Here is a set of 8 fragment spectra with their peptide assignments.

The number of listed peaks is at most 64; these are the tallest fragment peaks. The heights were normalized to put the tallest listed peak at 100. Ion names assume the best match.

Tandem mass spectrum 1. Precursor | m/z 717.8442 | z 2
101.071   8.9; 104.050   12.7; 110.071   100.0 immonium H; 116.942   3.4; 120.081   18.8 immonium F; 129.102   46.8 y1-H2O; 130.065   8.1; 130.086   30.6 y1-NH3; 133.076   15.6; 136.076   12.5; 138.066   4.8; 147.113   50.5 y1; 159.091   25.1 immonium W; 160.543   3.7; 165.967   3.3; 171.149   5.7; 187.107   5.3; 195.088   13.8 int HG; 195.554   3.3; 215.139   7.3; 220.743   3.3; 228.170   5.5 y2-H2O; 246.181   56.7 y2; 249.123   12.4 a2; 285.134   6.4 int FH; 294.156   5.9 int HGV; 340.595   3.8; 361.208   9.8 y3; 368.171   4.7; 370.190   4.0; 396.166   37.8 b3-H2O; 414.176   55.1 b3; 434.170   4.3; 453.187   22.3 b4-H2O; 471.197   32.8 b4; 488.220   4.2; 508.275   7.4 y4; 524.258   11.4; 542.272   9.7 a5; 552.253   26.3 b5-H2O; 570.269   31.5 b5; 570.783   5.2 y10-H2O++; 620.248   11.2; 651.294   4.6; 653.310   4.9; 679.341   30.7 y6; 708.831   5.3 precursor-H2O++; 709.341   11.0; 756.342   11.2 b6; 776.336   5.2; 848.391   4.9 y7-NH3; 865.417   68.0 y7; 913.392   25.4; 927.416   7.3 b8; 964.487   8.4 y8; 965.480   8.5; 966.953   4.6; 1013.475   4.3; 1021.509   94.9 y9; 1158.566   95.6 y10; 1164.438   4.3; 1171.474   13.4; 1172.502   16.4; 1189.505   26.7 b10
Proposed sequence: EFHGVWGNFDVK (99%)
Modifications: none
Precursor mass error: +0.7 ppm
Neutral mass: 1433.674 Da
Order not fixed by the main ion series: E1-F2, G7-N8

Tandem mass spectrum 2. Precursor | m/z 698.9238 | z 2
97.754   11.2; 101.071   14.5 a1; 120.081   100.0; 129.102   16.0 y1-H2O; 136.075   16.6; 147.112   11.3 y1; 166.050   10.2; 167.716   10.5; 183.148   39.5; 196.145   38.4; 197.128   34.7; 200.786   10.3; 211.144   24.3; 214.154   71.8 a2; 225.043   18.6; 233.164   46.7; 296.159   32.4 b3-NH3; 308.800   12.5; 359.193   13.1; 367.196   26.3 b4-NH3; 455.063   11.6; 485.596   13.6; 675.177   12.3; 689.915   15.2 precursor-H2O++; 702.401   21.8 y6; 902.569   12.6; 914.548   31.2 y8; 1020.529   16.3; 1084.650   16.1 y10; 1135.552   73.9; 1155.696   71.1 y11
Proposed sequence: QIAAVLVLLEAEK (90%)
Modifications: none
Precursor mass error: -0.5 ppm
From protein: Beta-lactamase (Fjoh_4697, A5FAS8)
Position in protein: 85-97
Neutral mass: 1395.833 Da
Order not fixed by the main ion series: Q1-I2, A4-V5, L6-V7, L8-E12

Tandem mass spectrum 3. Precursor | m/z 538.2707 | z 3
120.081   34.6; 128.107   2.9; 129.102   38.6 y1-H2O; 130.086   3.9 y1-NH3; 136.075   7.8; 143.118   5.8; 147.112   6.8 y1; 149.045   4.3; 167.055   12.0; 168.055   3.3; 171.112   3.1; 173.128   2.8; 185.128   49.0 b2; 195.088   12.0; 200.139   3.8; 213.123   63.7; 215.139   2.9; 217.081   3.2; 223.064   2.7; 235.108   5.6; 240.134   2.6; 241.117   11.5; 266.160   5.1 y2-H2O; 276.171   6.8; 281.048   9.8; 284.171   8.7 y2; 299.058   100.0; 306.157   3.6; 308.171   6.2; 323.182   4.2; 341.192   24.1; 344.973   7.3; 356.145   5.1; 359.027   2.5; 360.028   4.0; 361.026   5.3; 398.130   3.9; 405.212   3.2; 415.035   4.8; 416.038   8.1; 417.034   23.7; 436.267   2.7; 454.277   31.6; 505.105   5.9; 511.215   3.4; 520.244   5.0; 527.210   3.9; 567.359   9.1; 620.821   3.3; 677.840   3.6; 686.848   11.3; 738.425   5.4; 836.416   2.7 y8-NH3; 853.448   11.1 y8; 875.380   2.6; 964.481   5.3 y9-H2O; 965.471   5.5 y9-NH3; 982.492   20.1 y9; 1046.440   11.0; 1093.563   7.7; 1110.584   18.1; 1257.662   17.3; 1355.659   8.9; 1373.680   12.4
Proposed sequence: AIEVM[Oxidation]AEAEGLQAHK (90%)
Modifications: oxidation on M5
Precursor mass error: -1.5 ppm
From protein: Histidinol dehydrogenase (hisD, A0A1J7BQ78)
Position in protein: 402-416
Neutral mass: 1611.790 Da
Order not fixed by the main ion series: A1-I2, E3-A6, A8-A13

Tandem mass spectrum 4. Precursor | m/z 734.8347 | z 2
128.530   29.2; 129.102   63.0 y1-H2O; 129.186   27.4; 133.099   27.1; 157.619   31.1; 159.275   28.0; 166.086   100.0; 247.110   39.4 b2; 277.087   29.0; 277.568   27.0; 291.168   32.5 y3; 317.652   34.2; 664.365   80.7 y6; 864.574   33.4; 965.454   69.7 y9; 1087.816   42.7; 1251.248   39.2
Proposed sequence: VM[Oxidation]EGAGEDPYLGSK (90%)
Modifications: oxidation on M2
Precursor mass error: -0.2 ppm
Neutral mass: 1467.655 Da
Order not fixed by the main ion series: V1-M2, E3-A5, G6-D8, P9-L11, G12-K14

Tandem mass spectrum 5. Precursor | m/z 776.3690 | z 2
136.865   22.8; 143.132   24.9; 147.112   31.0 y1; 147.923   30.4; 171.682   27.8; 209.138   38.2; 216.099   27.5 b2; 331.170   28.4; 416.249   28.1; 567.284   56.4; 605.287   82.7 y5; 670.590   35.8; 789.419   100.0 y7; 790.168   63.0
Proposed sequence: TNM[Oxidation]TDAIAISNEQK (90%)
Modifications: oxidation on M3
Precursor mass error: -0.8 ppm
From protein: Protein disulfide-isomerase (SAMN05444388_101518, A0A1M5GQA5)
Position in protein: 26-39
Neutral mass: 1550.723 Da
Order not fixed by the main ion series: T1-N2, M3-I7, A8-I9, S10-Q13

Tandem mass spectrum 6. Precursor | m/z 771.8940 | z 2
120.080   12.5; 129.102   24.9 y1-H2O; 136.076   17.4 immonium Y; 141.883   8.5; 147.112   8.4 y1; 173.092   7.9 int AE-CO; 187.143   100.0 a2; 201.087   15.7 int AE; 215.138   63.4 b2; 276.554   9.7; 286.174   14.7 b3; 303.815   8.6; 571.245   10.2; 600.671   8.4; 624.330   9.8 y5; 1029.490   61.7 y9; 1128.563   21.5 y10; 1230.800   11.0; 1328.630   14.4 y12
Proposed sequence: TIAEVGNYAYNISK (90%)
Modifications: none
Precursor mass error: +0.6 ppm
From protein: ATP-binding protein (Fjoh_4097, A5FCF9)
Position in protein: 442-455
Neutral mass: 1541.773 Da
Order not fixed by the main ion series: T1-I2, G6-A9, Y10-S13

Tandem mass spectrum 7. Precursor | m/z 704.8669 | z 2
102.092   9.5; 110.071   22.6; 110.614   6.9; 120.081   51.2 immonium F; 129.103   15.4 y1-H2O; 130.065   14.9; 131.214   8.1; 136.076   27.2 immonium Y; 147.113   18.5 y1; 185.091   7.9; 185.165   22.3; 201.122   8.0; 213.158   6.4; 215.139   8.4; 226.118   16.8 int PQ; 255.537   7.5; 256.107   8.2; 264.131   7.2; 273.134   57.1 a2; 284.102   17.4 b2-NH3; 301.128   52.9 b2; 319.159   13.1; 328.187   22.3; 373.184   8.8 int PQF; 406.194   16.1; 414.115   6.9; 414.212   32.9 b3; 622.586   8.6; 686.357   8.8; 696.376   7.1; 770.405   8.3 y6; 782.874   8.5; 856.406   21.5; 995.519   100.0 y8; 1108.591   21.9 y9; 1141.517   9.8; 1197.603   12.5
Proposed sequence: NWLPQFIEAYK (90%)
Modifications: none
Precursor mass error: +0.4 ppm
From protein: Virulence factor family protein (Fjoh_3189, A5FF16)
Position in protein: 233-243
Neutral mass: 1407.719 Da
Order not fixed by the main ion series: N1-W2, P4-Q5, F6-Y10

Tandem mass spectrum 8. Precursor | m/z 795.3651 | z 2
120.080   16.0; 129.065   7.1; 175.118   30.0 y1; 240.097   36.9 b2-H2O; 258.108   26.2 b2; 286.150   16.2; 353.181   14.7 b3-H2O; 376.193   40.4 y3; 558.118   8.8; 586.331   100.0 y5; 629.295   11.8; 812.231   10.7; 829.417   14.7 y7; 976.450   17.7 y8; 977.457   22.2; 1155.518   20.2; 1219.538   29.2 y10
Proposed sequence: EQIDQM[Oxidation]NEPISNR (99%)
Modifications: oxidation on M6
Precursor mass error: +0.3 ppm
From protein: Murein L,D-transpeptidase YcbB/YkuD (SAMN05444388_101617, A0A1M5GY55)
Position in protein: 290-302
Neutral mass: 1588.716 Da
Order not fixed by the main ion series: E1-Q2, D4-Q5, N7-E8, P9-I10, S11-N12

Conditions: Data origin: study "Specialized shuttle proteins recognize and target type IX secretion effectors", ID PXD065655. The sample comes from Flavobacterium johnsoniae. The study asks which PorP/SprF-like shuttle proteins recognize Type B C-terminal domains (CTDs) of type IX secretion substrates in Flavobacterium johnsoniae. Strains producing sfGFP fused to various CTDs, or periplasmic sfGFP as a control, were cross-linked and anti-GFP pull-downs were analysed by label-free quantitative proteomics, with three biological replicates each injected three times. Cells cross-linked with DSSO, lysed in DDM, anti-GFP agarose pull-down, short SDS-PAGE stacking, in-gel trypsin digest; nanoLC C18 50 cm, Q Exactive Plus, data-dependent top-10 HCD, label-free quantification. Proteins were proteolysed with trypsin. Tandem mass spectra were obtained on Q Exactive Plus. The software merged each recognised isotope cluster into one peak at charge 1.